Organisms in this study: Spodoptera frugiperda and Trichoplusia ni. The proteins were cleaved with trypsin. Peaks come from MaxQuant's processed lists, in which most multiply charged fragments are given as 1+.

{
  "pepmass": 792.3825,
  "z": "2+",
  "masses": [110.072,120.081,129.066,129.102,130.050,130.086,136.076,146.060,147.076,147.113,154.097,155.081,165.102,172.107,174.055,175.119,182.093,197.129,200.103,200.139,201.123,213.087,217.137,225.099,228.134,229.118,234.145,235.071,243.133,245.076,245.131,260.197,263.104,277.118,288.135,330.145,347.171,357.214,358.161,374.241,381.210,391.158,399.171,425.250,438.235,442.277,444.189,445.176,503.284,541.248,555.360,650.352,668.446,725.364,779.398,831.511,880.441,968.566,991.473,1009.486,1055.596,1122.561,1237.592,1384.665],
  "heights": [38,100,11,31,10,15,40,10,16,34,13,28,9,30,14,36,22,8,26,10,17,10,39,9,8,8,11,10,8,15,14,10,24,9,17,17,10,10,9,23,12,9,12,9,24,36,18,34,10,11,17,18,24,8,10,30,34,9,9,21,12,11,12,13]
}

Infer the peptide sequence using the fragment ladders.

A neutral mass of 1582.750 Da follows from the precursor at m/z 792.3825 with charge 2+.

Take water plus a proton (19.018) as the start and read the y series from the C-terminus:
y1 147.113: +128.095 = K
y2 260.197: +113.084 = L/I
y3 374.241: +114.044 = N
y4 503.284: +129.043 = E
y5 650.352: +147.068 = F
y6 779.398: +129.046 = E
y7 880.441: +101.043 = T
y8 1009.486: +129.045 = E
y9 1122.561: +113.075 = L/I
y10 1237.592: +115.031 = D
y11 1384.665: +147.073 = F
From the last y ion up to MH+: 199.09 = possibly A + Q (order not shown)

Series: b; read from: N-terminus; start: a proton (1.007):
b2 200.103: +199.096 = possibly A + Q (order not shown)
b3 347.171: +147.068 = F

From these steps alone: <199.096>FDLETEFENLK. Read L as L or I.

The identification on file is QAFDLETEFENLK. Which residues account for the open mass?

QA weighs 199.096, for the gap of 199.096.
Whole peptide: calculated 1582.752 Da, measured 1582.750.

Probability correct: 99%
Assigned peaks: imm(F) 120.081, y1 147.113, y7 880.441, b4-NH3 445.176, y1-H2O 129.102, a2 172.107, b2 200.103, internal FD 263.104, y3 374.241, b2-H2O 182.093, y8 1009.486, y5 650.352, b4-H2O 444.189, internal DL-CO 201.123, b3-NH3 330.145, y1-NH3 130.086, y11 1384.665, y10 1237.592, y9 1122.561, internal NL-CO 200.139, b3 347.171, y4 503.284, y2 260.197, y6 779.398, y3-NH3 357.214, internal DLE 358.161, internal EF 277.118, y8-H2O 991.473, internal LE 243.133, internal NL 228.134, internal DL 229.118